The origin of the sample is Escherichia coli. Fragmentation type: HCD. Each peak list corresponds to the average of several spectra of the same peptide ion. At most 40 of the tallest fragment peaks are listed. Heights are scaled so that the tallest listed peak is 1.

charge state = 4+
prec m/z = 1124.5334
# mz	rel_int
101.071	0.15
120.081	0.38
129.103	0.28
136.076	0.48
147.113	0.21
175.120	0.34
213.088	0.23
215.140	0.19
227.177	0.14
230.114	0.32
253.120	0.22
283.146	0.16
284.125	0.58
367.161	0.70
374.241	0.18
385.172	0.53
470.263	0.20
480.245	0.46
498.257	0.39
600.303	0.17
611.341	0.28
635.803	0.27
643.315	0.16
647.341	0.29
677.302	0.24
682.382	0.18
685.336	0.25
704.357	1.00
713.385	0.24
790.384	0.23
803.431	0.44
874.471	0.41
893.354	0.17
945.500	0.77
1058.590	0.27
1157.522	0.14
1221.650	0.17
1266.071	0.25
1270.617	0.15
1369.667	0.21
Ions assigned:
ion	m/z
y1+ +K	147.113
y3+ +NL	374.241
y6+ +GTD	647.341
y7+ +G	704.357
y8+ +V	803.431
y9+ +A	874.471
y10+ +A	945.500
y11+ +I	1058.590
y12+ +Y	1221.650
y12++	611.341
b10+	1157.522
b11+ +I	1270.617
b11++	635.803
b12+ +V	1369.667
b12++	685.336
y1-H2O+	129.103
internal LT	215.140
internal TQ	230.114
imm. Q	101.071
imm. Y	136.076
Suggested sequence: TPGREDKEDEIVTEEAN(deam)SN(deam)TEEGLTQLATNYIAAVGGTDNLK
Reliability: 35%
Could also be: TPGREDKEDEIVTEEAN(deam)SNTEEGLTQLATN(deam)YIAAVGGTDNLK (prob. 30%); TPGREDKEDEIVTEEANSN(deam)TEEGLTQLATN(deam)YIAAVGGTDNLK (prob. 30%)
Protein match: PTS system N-acetylglucosamine-specific EIICBA component (nagE, P09323) | Protein positions: 366-407 | Protein's organism: Escherichia coli